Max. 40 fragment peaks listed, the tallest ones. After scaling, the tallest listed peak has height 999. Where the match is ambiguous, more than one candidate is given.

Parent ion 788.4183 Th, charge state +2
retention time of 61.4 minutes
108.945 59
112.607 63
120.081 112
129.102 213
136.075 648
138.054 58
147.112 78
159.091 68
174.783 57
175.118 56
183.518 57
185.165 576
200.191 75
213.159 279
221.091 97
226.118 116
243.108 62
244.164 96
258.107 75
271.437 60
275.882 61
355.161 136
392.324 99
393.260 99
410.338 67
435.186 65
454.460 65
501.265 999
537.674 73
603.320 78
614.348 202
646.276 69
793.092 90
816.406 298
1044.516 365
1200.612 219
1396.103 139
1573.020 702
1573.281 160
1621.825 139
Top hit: LVYGVDLSDLPQEK
Confidence: 99%
Alternative assignments: none close
Calculated mass: 1574.8192 Da | Precursor error: +1.8 ppm | Share of listed intensity explained: 62% | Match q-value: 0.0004 | Protein match: Putative tuberin (A0A3Q0KNZ6) | Residues: 776-789 | Organism: Schistosoma mansoni
Explained peaks:
m/z 129.102: y1-H2O
m/z 136.075: immonium Y
m/z 147.112: y1
m/z 185.165: a2
m/z 213.159: b2
m/z 221.091: internal YG
m/z 226.118: internal PQ
m/z 258.107: internal QE
m/z 355.161: internal PQE
m/z 435.186: internal YGVD
m/z 501.265: y4
m/z 614.348: y5
m/z 816.406: y7
m/z 1044.516: y9
m/z 1200.612: y11

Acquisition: Taxonomy: Schistosoma mansoni. Sample conditions: material: esophageal fragment of adult worm; time: adult, 45 days after mouse infection. For digestion, trypsin was used. Acquisition instrument: Q Exactive HF.